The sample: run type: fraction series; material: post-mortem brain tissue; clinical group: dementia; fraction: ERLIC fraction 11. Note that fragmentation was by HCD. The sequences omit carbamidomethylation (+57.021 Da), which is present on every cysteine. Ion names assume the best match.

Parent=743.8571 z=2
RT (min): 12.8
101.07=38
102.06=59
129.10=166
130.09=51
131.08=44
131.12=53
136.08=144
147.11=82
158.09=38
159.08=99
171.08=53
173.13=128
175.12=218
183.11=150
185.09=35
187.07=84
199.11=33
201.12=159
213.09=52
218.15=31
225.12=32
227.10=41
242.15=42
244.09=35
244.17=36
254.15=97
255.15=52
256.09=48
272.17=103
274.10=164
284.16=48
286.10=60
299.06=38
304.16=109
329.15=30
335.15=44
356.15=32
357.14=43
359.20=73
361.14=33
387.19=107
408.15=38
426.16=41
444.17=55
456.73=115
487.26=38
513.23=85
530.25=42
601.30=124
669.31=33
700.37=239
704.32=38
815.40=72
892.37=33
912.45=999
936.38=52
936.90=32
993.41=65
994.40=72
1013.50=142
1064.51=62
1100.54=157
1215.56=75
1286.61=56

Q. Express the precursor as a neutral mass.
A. Mass (neutral) 1485.700 Da, computed as (m/z − 1.00728) × 2.

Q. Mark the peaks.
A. y1 +R = 175.12 | y2 +P = 272.17 | y3 +S = 359.20 | y4 +Q = 487.26 | y5 +N = 601.30 | y6 +V = 700.37 | y7 +D = 815.40 | y8 +P = 912.45 | y8(2+) = 456.73 | y9 +T = 1013.50 | y10 +S = 1100.54 | y12 +AD = 1286.61 | b2 +LS = 201.12 | b4 +AD = 387.19 | y1-NH3 = 158.09 | y2-NH3 = 255.15 | b2-H2O = 183.11 | b3-H2O = 254.15 | a2 = 173.13 | a3 = 244.17 | int. SA-CO = 131.08 | int. SA = 159.08 | int. SP = 185.09 | int. AD = 187.07 | int. TP = 199.11 | int. PD = 213.09 | int. SAD-H2O = 256.09 | int. SAD = 274.10 | int. DVN = 329.15 | int. SADS = 361.14 | imm(Q) = 101.07

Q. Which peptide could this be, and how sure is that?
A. LSADSTPDVNQSPR, probability 99%

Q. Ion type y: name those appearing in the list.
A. y1, y2, y3, y4, y5, y6, y7, y8, y9, y10 and y12.

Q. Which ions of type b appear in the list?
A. b2 and b4.

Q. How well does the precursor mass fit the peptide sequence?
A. A theoretical m/z of 743.8603 puts the error at -4.2 ppm.